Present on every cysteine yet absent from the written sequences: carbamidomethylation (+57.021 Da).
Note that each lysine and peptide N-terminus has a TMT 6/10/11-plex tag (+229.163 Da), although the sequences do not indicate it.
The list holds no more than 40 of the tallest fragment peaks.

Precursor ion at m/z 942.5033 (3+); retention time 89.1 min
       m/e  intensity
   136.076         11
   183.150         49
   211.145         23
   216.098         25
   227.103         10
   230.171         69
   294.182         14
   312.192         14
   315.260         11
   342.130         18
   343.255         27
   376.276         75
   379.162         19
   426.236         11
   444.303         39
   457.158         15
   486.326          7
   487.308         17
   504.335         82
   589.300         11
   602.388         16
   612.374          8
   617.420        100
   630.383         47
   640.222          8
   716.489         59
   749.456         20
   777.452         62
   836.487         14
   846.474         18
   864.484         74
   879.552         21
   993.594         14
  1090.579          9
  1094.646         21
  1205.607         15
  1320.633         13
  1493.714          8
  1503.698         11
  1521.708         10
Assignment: LTWFSPEDDGGSPITNYVIQK
Match confidence: 99%
Chemical formula: C124[13C]8H199N27[15N]2O39; Precursor mass error: +6.8 ppm; Intensity explained: 99%
Peak labels:
- 376.276: y1
- 504.335: y2
- 617.420: y3
- 716.489: y4
- 879.552: y5
- 993.594: y6
- 1094.646: y7
- 343.255: b1
- 444.303: b2
- 630.383: b3
- 777.452: b4
- 864.484: b5
- 1090.579: b7
- 1205.607: b8
- 1320.633: b9
- 1521.708: b12
- 486.326: y2-H2O
- 487.308: y2-NH3
- 612.374: b3-H2O
- 846.474: b5-H2O
- 1503.698: b12-H2O
- 315.260: a1
- 602.388: a3
- 749.456: a4
- 836.487: a5
- 1493.714: a12
- 183.150: int PI-CO
- 211.145: int PI
- 216.098: int TN
- 227.103: int PE
- 294.182: int PIT-H2O
- 312.192: int PIT
- 342.130: int PED
- 379.162: int TNY
- 426.236: int PITN
- 457.158: int PEDD
- 589.300: int PITNY
- 136.076: immonium Y
- 230.171: intact tag

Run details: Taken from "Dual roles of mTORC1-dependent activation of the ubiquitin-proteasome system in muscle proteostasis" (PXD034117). Sample: Mus musculus. Recorded for this sample: material: skeletal muscle. Proteolysis was carried out with trypsin. The mass spectrometer used for acquisition was Q Exactive HF.